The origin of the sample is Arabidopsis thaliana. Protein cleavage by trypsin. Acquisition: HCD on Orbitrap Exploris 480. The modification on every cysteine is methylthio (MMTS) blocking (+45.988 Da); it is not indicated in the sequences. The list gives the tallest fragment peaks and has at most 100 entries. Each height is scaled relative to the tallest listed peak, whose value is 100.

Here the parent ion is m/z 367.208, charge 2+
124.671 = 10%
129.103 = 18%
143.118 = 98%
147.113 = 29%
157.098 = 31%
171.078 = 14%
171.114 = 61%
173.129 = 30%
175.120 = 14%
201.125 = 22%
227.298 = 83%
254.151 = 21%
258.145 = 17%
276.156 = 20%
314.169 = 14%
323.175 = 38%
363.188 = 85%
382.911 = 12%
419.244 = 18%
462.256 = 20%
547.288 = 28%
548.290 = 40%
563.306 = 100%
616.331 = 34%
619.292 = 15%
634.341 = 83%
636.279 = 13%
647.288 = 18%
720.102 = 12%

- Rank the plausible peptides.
  VATVSEK (99%)

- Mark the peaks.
  129.103 [y1-H2O+]; 143.118 [a2+]; 147.113 [y1+]; 171.114 [b2+]; 173.129 [internal TV-CO]; 201.125 [internal TV]; 254.151 [b3-H2O+]; 258.145 [y2-H2O+]; 276.156 [y2+]; 363.188 [y3+]; 462.256 [y4+]; 563.306 [y5+]; 616.331 [y6-H2O+]; 634.341 [y6+]

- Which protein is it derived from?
  Exocyst complex component SEC15B (SEC15B, F4JHH5), residues 744 to 750 (not unique: other genes encoding it, 2).